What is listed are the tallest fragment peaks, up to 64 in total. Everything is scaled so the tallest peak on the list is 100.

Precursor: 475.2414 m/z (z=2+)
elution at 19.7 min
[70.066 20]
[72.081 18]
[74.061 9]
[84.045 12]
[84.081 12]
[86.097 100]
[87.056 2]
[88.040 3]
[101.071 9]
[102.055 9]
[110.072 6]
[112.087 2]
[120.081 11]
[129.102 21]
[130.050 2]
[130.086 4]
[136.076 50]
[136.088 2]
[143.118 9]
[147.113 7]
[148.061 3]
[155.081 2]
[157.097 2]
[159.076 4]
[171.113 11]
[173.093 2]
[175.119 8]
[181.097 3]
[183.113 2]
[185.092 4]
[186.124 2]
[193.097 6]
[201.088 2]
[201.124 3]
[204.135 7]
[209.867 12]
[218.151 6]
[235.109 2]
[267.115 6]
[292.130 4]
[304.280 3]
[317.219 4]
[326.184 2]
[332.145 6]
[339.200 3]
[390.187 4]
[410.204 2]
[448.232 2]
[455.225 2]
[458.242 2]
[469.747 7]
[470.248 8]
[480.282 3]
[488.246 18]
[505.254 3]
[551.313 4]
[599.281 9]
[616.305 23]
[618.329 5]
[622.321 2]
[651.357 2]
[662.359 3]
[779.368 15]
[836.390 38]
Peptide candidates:
#1 LGYQRPSE - 0.99
PTMs: none; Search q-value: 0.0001; Protein: Dense granule protein GRA14 (TGGT1_239740, A0A125YJW1); Measured neutral mass: 948.468 Da; Residues the ladder does not order: P6-S7
Ion assignments:
148.061: y1
332.145: y3
488.246: y4
616.305: y5
779.368: y6
390.187: y6^2
836.390: y7
171.113: b2
130.050: y1-18
599.281: y5-17
143.118: a2
157.097: int. PS-28
185.092: int. PS
292.130: int. YQ
448.232: int. YQR
505.254: int. GYQR
70.066: P immonium
84.045: E-18 immonium
86.097: L/I immonium
101.071: Q immonium
102.055: E immonium
112.087: R-17 immonium
136.076: Y immonium

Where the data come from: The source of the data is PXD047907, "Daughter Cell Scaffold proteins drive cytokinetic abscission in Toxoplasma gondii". The sample analysed here came from Toxoplasma gondii GT1. Conditions of this sample: material: tachyzoites. The digestion used trypsin. Recorded on Q Exactive.